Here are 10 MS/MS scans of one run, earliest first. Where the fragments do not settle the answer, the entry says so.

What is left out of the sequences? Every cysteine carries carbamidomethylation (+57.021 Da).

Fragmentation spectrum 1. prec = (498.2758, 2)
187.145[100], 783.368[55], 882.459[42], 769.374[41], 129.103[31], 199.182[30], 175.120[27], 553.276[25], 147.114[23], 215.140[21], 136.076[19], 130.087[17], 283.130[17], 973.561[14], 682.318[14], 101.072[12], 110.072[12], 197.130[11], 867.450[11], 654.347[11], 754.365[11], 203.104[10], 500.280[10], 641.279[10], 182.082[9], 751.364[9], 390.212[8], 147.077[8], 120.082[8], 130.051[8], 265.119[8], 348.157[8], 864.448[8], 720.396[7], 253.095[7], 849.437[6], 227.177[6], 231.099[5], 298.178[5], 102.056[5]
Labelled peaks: {"y1 +K": 147.114, "y5": 654.347, "y6 +D": 769.374, "y7 +L": 882.459, "b2 +IL": 227.177, "b6": 720.396, "b7 +E": 849.437, "y1-18": 129.103, "y1-17": 130.087, "y6-18": 751.364, "y7-18": 864.448, "a2": 199.182, "E immonium": 102.056}
Candidate sequences:
1. ILDEVKEK, carrying a sodium ion in place of a proton (+21.982 Da) at an undetermined site | 90%
Protein match: Heat shock protein 60, mitochondrial (HSP60, O74261)

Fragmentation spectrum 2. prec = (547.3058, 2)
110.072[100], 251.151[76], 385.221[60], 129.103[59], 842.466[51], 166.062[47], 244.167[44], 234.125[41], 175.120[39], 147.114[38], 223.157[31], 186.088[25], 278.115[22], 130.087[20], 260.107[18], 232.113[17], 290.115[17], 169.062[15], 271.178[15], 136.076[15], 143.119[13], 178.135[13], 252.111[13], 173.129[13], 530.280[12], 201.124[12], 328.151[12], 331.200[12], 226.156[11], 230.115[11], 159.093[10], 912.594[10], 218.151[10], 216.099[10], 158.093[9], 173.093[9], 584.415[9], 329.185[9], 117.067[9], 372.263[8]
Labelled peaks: {"y1 +K": 147.114, "y2 +P": 244.167, "y3 +S": 331.200, "y8": 842.466, "b2 +LH": 251.151, "y1-18": 129.103, "y1-17": 130.087, "y2-18": 226.156, "a2": 223.157, "int(PTE)": 328.151, "H immonium": 110.072}
Candidate sequences:
1. LHPTEIASPK selected as M+1 | 65%

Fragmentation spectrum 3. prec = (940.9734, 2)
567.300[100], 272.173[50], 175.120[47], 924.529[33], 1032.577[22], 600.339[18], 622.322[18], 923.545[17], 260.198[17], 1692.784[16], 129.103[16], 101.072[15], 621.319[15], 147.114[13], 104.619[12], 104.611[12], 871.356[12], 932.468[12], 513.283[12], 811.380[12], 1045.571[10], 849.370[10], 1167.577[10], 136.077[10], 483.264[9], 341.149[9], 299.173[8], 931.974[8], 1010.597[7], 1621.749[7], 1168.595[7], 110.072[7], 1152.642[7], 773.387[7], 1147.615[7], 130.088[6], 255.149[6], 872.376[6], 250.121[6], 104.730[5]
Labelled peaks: {"y1 +K": 147.114, "y2 +I": 260.198, "y6": 622.322, "y10": 1032.577, "y11 +D": 1147.615, "b7": 849.370, "b15": 1621.749, "b15^2+": 811.380, "y1-18": 129.103, "y1-17": 130.088, "b11-18^2+": 621.319, "p-18^2+": 931.974, "p-17^2+": 932.468, "Q immonium": 101.072, "Y immonium": 136.077}
Candidate sequences:
1. EAQNYKDPVTIPAGDIK and a sodium ion in place of a proton (+21.982 Da), position not fixed by the fragments | 40%

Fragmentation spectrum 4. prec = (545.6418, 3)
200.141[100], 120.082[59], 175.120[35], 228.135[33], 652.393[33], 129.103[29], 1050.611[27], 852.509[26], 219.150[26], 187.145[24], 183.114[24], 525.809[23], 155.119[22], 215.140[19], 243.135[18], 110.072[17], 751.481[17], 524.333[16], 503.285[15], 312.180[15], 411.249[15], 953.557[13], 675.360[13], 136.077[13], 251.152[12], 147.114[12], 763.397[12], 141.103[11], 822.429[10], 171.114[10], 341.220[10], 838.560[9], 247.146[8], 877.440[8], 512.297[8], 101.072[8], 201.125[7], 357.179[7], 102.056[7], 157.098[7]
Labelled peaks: {"y1 +R": 175.120, "y2 +H": 312.180, "y3 +V": 411.249, "y4 +L": 524.333, "y5 +Q": 652.393, "y7 +TV": 852.509, "y8 +T": 953.557, "y9 +P": 1050.611, "y9^2+": 525.809, "b2 +NL": 228.135, "b3 +L": 341.220, "a2": 200.141, "int(TV-18)": 183.114, "int(TV)": 201.125, "int(LE-28)": 215.140, "int(LE)": 243.135, "int(LEN)": 357.179, "Q immonium": 101.072, "E immonium": 102.056, "H immonium": 110.072}
Candidate sequences:
1. NLLENPTTVQLVHR selected as M+1 | 98%
Elemental formula: C71H120N22O22 | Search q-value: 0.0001 | Protein match: Cox15p (COX15, A0A1D8PPE8) | Residues whose order the peaks leave open: N1-L2, E4-N5, T8-V9

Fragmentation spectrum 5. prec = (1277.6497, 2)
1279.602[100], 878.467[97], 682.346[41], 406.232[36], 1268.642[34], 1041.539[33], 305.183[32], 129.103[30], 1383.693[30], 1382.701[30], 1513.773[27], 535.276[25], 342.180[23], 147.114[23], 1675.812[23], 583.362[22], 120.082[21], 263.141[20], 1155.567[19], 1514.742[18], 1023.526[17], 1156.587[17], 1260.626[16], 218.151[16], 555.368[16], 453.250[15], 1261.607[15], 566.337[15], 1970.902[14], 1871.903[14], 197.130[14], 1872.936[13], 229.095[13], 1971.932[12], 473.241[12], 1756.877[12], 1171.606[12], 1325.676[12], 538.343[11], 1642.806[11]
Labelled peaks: {"y1 +K": 147.114, "y2 +A": 218.151, "y3 +S": 305.183, "y4 +T": 406.232, "y5 +E": 535.276, "y6 +F": 682.346, "y8 +PV": 878.467, "y9 +Y": 1041.539, "y10 +N": 1155.567, "y11 +L": 1268.642, "y12 +G": 1325.676, "y13 +G": 1382.701, "b5": 583.362, "b10": 1171.606, "b15": 1675.812, "y1-18": 129.103, "b4-17": 453.250, "b5-17": 566.337, "b9-17": 1023.526, "a5": 555.368, "int(PV)": 197.130, "int(NN)": 229.095, "int(LNN)": 342.180, "int(PVFE)": 473.241, "F immonium": 120.082, "y13 M+1": 1383.693}
Candidate sequences:
1. KLNNITNNQMGGLNYPVFETSAK selected as M+1 | 90%
2. KLNNITNNQMGGLN(deam)YPVFETSAK | 5%
The extra dalton could be deamidation or an isotope peak.
Elemental formula: C111H177N31O36S | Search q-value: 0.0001 | Protein match: Rab family GTPase (YPT72, A0A1D8PHR9) | Residues whose order the peaks leave open: K1-I5, T6-M10, P16-V17

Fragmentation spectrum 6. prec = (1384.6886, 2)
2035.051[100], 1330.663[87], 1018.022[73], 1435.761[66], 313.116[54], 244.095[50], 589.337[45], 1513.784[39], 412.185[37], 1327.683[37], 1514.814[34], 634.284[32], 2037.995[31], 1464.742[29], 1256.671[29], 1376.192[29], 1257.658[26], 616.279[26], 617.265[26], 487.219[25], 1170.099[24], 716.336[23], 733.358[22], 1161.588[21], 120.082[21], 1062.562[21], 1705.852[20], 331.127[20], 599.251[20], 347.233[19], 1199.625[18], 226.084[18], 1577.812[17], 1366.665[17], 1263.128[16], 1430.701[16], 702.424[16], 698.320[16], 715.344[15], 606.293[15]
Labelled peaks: {"y3 +SIK": 347.233, "y5 +NQ": 589.337, "y6 +I": 702.424, "y9 +CSL": 1062.562, "y10 +H": 1199.625, "y11 +G": 1256.671, "y12 +A": 1327.683, "y13 +H": 1464.742, "y14 +L": 1577.812, "y16 +GA": 1705.852, "y19 +PTM": 2035.051, "y19^2+": 1018.022, "b2 +NE": 244.095, "b3 +S": 331.127, "b5 +VG": 487.219, "b6 +F": 634.284, "b7 +V": 733.358, "b2-18": 226.084, "b3-18": 313.116, "b4-18": 412.185, "b6-18": 616.279, "b6-17": 617.265, "b7-18": 715.344, "b7-17": 716.336, "a6": 606.293, "F immonium": 120.082}
Candidate sequences:
1. NESVGFVPTMGALHAGHCSLINQSIK selected as M+1 | 99%
Elemental formula: C119H191N35O37S2 | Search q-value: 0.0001 | Protein match: Pantoate--beta-alanine ligase (PAN6, A0A1D8PS97) | Residues whose order the peaks leave open: N1-E2, V4-G5, P8-M10, G11-A12, C18-L20, N22-Q23, S24-K26

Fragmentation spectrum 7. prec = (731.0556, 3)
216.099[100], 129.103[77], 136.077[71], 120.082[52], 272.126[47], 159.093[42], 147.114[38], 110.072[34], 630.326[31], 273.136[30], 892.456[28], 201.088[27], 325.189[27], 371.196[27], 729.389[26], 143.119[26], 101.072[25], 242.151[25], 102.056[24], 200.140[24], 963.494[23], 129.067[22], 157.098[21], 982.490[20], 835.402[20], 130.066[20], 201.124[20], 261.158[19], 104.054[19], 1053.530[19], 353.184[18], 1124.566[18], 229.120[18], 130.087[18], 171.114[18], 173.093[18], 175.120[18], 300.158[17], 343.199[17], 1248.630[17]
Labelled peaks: {"y1 +K": 147.114, "y10": 982.490, "y11 +A": 1053.530, "y12 +A": 1124.566, "b2 +EA": 201.088, "b3 +A": 272.126, "b4 +V": 371.196, "y1-18": 129.103, "y1-17": 130.087, "b4-18": 353.184, "a1": 102.056, "a2": 173.093, "a4": 343.199, "int(AAV)": 242.151, "H immonium": 110.072, "F immonium": 120.082}
Candidate sequences:
1. EAAVVGGAGLAGLAAGAAGTFGHHK selected as M+1 | 90%
Elemental formula: C96H152N30O29 | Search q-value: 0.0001 | Protein match: Uncharacterized protein (CAALFM_C111200WA, A0A1D8PF42) | Residues whose order the peaks leave open: E1-A2, V5-L13, G16-H24

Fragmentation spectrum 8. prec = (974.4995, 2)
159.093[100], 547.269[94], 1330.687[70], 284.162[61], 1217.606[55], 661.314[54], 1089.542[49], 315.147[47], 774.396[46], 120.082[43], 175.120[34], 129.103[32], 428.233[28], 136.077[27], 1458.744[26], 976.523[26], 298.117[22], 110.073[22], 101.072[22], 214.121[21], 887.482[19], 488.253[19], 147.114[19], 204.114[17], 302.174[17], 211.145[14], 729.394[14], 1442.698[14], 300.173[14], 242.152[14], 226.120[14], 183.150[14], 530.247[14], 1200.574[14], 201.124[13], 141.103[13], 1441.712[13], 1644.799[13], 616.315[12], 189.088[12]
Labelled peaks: {"y1 +R": 175.120, "y5": 547.269, "y6 +N": 661.314, "y7 +L": 774.396, "y8 +I": 887.482, "y10 +DS": 1089.542, "y11 +Q": 1217.606, "y12 +L": 1330.687, "y13 +Q": 1458.744, "b2 +ST": 189.088, "b3 +I": 302.174, "b4 +W": 488.253, "b5 +Q": 616.315, "b6 +L": 729.394, "y5-17": 530.247, "y11-17": 1200.574, "y13-17": 1441.712, "b3-18": 284.162, "int(SI)": 201.124, "int(QL)": 242.152, "int(IW)": 300.173, "int(WQ)": 315.147, "int(IWQ)": 428.233, "Q immonium": 101.072, "W immonium": 159.093}
Candidate sequences:
1. STIWQLQDSILNPSGMR selected as M+2 | 99%
Elemental formula: C84H136N24O27S | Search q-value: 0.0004 | Residues whose order the peaks leave open: S1-T2, D8-S9, P13-M16

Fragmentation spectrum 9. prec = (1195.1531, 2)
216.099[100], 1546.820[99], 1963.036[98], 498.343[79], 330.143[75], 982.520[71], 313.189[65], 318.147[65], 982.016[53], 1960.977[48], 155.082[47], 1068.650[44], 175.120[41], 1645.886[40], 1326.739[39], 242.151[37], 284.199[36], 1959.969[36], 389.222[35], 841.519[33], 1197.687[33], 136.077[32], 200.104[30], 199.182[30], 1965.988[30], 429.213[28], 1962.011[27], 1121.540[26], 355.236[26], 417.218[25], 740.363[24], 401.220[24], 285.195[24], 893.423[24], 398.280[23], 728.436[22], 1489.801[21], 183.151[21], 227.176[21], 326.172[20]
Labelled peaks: {"y1 +R": 175.120, "y4 +PLI": 498.343, "y6 +TE": 728.436, "y7 +L": 841.519, "y10 +GGI": 1068.650, "y11 +E": 1197.687, "y12 +E": 1326.739, "y13 +Y": 1489.801, "y14 +G": 1546.820, "y15 +V": 1645.886, "y18 +PGY": 1963.036, "y18^2+": 982.016, "b2 +LL": 227.176, "b3 +G": 284.199, "b4 +A": 355.236, "a2": 199.182, "int(PG)": 155.082, "int(GAA)": 200.104, "int(LGA)": 242.151, "int(LGAA)": 313.189, "int(PGY)": 318.147, "int(PGYV)": 417.218, "Y immonium": 136.077, "y18^2+ M+1": 982.520}
Candidate sequences:
1. LLGAAPGYVGYEEGGILTEPLIR selected as M+1 | 99%
Elemental formula: C110H174N26O33 | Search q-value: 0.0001 | Protein match: Chaperone ATPase (HSP104, A0A1D8PTP9) | Residues whose order the peaks leave open: P6-Y8, G14-I16, T18-E19, P20-I22

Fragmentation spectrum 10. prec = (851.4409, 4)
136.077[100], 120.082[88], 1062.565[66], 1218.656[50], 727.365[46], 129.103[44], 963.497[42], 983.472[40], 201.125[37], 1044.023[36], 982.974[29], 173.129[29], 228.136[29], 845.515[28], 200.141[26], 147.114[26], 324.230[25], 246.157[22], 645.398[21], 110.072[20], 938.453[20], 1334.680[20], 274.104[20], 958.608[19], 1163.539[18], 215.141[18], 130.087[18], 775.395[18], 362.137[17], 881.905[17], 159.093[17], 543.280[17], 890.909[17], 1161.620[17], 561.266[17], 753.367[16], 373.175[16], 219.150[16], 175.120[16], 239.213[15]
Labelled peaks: {"y1 +K": 147.114, "y6": 645.398, "y8 +SI": 845.515, "y9 +L": 958.608, "b18^2+": 890.909, "b20^2+ +LA": 982.974, "y1-18": 129.103, "y1-17": 130.087, "b18-18^2+": 881.905, "b19-18^2+": 938.453, "b23-18^2+": 1163.539, "H immonium": 110.072, "Y immonium": 136.077, "b20^2+ M+1": 983.472}
Candidate sequences:
1. TSSTTTHINPHDSLSGGSLAYESVLSIANTLVK selected as M+2 | 60%

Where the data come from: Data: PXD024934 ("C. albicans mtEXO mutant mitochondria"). Biological source: Candida albicans. Sample details: material: isolated mitochondria; extract: FASP trypsin digest. The digesting enzyme was trypsin. These are HCD spectra acquired on LTQ Orbitrap Elite.